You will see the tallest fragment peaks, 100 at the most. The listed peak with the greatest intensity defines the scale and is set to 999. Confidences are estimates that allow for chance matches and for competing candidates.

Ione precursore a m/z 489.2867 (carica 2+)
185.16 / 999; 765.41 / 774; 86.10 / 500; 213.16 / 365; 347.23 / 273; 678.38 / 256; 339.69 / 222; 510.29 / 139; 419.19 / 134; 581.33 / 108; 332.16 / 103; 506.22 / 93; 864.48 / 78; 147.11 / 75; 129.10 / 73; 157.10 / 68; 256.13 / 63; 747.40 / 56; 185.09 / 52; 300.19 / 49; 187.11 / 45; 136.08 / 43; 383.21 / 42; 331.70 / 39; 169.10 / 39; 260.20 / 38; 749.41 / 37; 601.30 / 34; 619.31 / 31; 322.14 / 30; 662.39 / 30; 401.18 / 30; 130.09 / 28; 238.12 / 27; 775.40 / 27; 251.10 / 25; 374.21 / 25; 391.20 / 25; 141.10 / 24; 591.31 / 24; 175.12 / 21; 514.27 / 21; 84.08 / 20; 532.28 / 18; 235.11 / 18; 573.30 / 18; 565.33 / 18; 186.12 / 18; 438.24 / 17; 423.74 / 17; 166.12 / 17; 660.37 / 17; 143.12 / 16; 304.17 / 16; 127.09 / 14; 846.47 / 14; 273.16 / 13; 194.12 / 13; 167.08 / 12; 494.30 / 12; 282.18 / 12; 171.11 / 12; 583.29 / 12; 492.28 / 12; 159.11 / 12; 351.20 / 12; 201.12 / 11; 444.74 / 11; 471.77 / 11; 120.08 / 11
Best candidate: LVSP(ox)AFSLK
Match probability: 40%
Runners-up: none
Measured neutral mass: 976.559 Da
What each peak is: 185.16 (a2) | 765.41 (y7) | 86.10 (imm. L/I) | 213.16 (b2) | 347.23 (y3) | 678.38 (y6) | 339.69 (y6^2) | 419.19 (int SP(ox)AF) | 332.16 (int P(ox)AF) | 864.48 (y8) | 147.11 (y1) | 129.10 (y1-H2O) | 157.10 (int P(ox)A-CO) | 747.40 (y7-H2O) | 185.09 (int P(ox)A) | 300.19 (b3) | 187.11 (int VS) | 383.21 (y7^2) | 169.10 (int VS-H2O) | 260.20 (y2) | 130.09 (y1-NH3) | 374.21 (y7-H2O^2) | 84.08 (imm. K-NH3) | 532.28 (int P(ox)AFSL) | 235.11 (int FS) | 565.33 (y5) | 423.74 (y8-H2O^2) | 660.37 (y6-H2O) | 846.47 (y8-H2O) | 494.30 (y4) | 282.18 (b3-H2O) | 159.11 (int VS-CO) | 201.12 (int SL) | 120.08 (imm. F)

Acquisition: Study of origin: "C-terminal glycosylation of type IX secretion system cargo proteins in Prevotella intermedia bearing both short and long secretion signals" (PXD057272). The sample analysed here came from Prevotella intermedia ATCC 25611 = DSM 20706. Experimental condition: strain: ATCC 25611; medium: brain-heart infusion and tryptic soy broth with hemin, vitamin K and cysteine; time: 24 h growth. Proteolysis: trypsin. Spectra were acquired on Orbitrap Fusion Lumos.